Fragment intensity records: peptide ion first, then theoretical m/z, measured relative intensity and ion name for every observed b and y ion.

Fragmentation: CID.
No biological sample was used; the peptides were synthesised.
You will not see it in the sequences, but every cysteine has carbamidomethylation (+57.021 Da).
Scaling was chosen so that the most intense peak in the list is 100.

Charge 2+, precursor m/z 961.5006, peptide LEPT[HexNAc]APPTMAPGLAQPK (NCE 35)
604.329|55.0% <y12²⁺>
639.847|2.0% <y13²⁺>
710.420|6.0% <y7>
715.351|1.0% <b5>
781.457|6.0% <y8>
840.437|24.0% <y15²⁺>
904.959|2.0% <y16²⁺>
912.497|2.0% <y9>
1010.504|3.0% <b8>
1110.598|5.0% <y11>
1207.650|100.0% <y12>
1278.688|3.0% <y13>

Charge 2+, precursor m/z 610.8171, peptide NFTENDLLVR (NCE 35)
175.119|4.4% <y1>
262.119|23.1% <b2>
274.187|9.9% <y2>
363.166|5.5% <b3>
387.271|14.3% <y3>
480.261|5.5% <y8²⁺>
492.209|3.3% <b4>
500.355|7.7% <y4>
553.796|7.7% <y9²⁺>
615.382|3.3% <y5>
721.279|3.3% <b6>
729.425|22.0% <y6>
834.363|3.3% <b7>
858.468|30.8% <y7>
947.447|4.4% <b8>
959.516|100.0% <y8>
1046.515|7.7% <b9>

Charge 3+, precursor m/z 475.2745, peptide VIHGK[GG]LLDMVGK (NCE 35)
147.113|2.0% <y1>
204.134|8.0% <y2>
213.160|7.0% <b2>
217.625|5.0% <y4²⁺>
275.139|1.0% <y5²⁺>
303.203|20.0% <y3>
325.193|11.0% <b5²⁺>
331.681|12.0% <y6²⁺>
350.219|15.0% <b3>
381.735|61.0% <b6²⁺>
388.223|8.0% <y7²⁺>
407.240|5.0% <b4>
434.243|21.0% <y4>
438.277|90.0% <b7²⁺>
495.790|16.0% <b8²⁺>
509.292|8.0% <y8²⁺>
537.802|25.0% <y9²⁺>
549.270|73.0% <y5>
561.310|8.0% <b9²⁺>
606.332|100.0% <y10²⁺>
610.845|15.0% <b10²⁺>
639.355|6.0% <b11²⁺>
649.378|14.0% <b5>
662.354|59.0% <y6>
762.462|9.0% <b6>
775.438|11.0% <y7>
875.546|2.0% <b7>

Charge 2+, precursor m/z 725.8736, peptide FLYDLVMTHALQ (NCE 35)
260.160|7.8% <y2>
261.160|8.9% <b2>
331.198|2.2% <y3>
424.223|3.3% <b3>
456.752|1.1% <y8²⁺>
468.257|12.2% <y4>
539.250|11.1% <b4>
560.778|5.6% <b9²⁺>
569.304|21.1% <y5>
595.797|35.5% <y10²⁺>
596.297|37.8% <b10²⁺>
652.334|41.1% <b5>
700.345|47.8% <y6>
751.403|17.8% <b6>
799.413|20.0% <y7>
882.443|10.0% <b7>
912.497|3.3% <y8>
983.491|8.9% <b8>
1027.524|13.3% <y9>
1120.550|5.6% <b9>
1190.587|11.1% <y10>
1191.587|31.1% <b10>
1304.671|100.0% <b11>

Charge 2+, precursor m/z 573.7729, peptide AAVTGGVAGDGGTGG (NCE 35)
242.150|4.0% <b3>
343.198|5.0% <b4>
400.219|2.0% <b5>
457.241|4.0% <b6>
463.178|6.0% <y6>
520.200|20.0% <y7>
556.309|100.0% <b7>
591.237|70.0% <y8>
627.346|24.0% <b8>
684.367|4.0% <b9>
690.305|3.0% <y9>
747.327|2.0% <y10>
804.348|8.0% <y11>
856.416|3.0% <b11>
905.396|15.0% <y12>
913.437|3.0% <b12>
1014.485|12.0% <b13>